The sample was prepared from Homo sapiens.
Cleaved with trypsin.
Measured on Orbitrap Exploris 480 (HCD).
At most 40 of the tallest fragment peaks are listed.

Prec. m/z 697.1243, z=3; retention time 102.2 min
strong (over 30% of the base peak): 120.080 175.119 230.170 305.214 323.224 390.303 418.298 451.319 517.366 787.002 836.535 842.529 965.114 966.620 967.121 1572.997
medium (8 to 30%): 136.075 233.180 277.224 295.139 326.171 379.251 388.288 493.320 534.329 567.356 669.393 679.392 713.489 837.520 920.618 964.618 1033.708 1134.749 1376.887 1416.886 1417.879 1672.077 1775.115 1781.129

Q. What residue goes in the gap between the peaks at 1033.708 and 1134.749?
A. A gap of 101.041 fits threonine (T), residue mass 101.048.

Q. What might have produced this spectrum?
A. (tmtpro)-IVPVEITISLLK(tmtpro)R
Assignment confidence: almost certain, 99%
Runners-up: none

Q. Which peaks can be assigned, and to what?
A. 175.119: y1, 305.214: cleaved tag, 326.171: internal-PVE, 390.303: a1, 418.298: b1, 517.366: b2, 713.489: b4, 787.002: y11^2+, 836.535: y12^2+, 842.529: b5, 920.618: y5, 1033.708: y6, 1134.749: y7, 1376.887: y9, 1572.997: y11, 1672.077: y12